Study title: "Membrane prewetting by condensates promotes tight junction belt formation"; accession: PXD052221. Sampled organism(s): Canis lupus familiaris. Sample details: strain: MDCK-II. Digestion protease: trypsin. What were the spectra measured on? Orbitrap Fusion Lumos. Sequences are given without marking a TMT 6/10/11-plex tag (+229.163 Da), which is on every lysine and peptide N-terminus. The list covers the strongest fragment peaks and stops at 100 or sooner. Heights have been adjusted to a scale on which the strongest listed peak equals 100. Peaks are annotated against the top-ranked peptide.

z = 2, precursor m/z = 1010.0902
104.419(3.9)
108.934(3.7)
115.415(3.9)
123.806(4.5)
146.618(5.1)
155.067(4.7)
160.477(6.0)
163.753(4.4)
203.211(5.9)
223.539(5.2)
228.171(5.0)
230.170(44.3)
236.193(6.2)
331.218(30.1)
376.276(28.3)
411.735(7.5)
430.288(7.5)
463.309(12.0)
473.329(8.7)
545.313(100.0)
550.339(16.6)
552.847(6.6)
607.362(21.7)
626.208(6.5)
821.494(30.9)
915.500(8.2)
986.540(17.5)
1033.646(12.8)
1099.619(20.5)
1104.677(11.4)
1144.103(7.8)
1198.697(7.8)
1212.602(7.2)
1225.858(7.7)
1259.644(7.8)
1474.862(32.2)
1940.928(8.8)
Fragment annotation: b3 = 545.31, whole tag = 230.17, y13 = 1474.86, y6 = 821.49, b1 = 331.22, y1 = 376.28, y4 = 607.36, b9 = 1099.62, b8 = 986.54, y3 = 550.34, y8 = 1033.65, y2 = 463.31, y9 = 1104.68, b7 = 915.50, b10 = 1198.70, b2 = 430.29, y9 2+ = 552.85
Proposed peptide: TVDPSSVALVTLGSSK - 99%
Mods: only the fixed ones; Chemical formula: C83[13C]8H157N19[15N]2O29; Precursor mass error: -0.3 ppm; Intensity explained: 77%; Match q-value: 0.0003; Precursor neutral mass: 2018.166 Da; Order taken from the database: P4-V7, T11-L12